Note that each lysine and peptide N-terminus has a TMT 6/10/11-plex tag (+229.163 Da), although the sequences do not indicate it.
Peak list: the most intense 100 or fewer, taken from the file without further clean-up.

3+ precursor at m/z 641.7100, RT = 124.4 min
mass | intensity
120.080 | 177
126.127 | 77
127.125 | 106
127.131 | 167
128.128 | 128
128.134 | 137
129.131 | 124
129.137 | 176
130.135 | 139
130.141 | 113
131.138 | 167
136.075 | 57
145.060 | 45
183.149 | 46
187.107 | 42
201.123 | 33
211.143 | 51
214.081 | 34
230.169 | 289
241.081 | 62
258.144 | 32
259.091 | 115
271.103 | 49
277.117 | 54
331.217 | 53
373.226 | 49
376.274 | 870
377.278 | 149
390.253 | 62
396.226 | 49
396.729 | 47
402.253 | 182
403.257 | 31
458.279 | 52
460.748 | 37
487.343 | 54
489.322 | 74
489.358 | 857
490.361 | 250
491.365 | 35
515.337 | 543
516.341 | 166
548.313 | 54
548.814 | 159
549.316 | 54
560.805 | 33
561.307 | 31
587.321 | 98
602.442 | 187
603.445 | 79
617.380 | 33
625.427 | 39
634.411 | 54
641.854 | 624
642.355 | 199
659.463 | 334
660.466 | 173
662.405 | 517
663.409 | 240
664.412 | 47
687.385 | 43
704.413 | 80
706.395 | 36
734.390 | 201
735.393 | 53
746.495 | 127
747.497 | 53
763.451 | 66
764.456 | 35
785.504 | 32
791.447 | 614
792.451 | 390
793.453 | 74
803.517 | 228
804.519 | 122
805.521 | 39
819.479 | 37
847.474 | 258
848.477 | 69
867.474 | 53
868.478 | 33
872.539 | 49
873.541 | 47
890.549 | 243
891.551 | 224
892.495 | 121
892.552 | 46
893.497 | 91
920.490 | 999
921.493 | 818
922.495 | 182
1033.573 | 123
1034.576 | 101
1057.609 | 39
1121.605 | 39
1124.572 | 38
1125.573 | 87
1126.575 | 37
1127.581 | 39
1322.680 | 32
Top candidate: TALFEEISGSGLLK (high, 99%)
Molecular formula: C82[13C]8H149N17[15N]2O26
Source protein: Structural maintenance of chromosomes protein (SMC1, Q9VCD8)
Protein positions: 175-188
Species: Drosophila melanogaster
Precursor neutral mass: 1922.108 Da
Fragment ions: 120.080 imm F, 126.127 reporter ion, 127.125 reporter ion, 127.131 reporter ion, 128.128 reporter ion, 128.134 reporter ion, 129.131 reporter ion, 129.137 reporter ion, 130.135 reporter ion, 130.141 reporter ion, 131.138 reporter ion, 145.060 internal SG, 201.123 internal IS, 230.169 cleaved tag, 241.081 internal EE-H2O, 258.144 internal ISG, 259.091 internal EE, 277.117 internal FE, 331.217 b1, 376.274 y1, 377.278 y1 iso1, 402.253 b2, 403.257 b2 iso1, 487.343 a3, 489.358 y2, 490.361 y2 iso1, 491.365 y2 iso2, 515.337 b3, 516.341 b3 iso1, 602.442 y3, 603.445 y3 iso1, 634.411 a4, 659.463 y4, 660.466 y4 iso1, 662.405 b4, 663.409 b4 iso1, 664.412 b4 iso2, 746.495 y5, 747.497 y5 iso1, 763.451 a5, 764.456 a5 iso1, 785.504 y6-H2O, 791.447 b5, 792.451 b5 iso1, 793.453 b5 iso2, 803.517 y6, 804.519 y6 iso1, 805.521 y6 iso2, 872.539 y7-H2O, 873.541 y7-H2O iso1, 890.549 y7, 891.551 y7 iso1, 892.495 a6, 892.552 y7 iso2, 893.497 a6 iso1, 920.490 b6, 921.493 b6 iso1, 922.495 b6 iso2, 1033.573 b7, 1034.576 b7 iso1

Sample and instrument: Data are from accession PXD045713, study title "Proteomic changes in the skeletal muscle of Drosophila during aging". Sample species: Drosophila melanogaster. Sample conditions: run type: fraction series; strain: w1118; material: thorax (skeletal muscle), male; mixed conditions: age 1 week and 8 weeks; fraction: 4. Digestion of the proteins employed trypsin. Spectra from Orbitrap Fusion, fragmentation method HCD.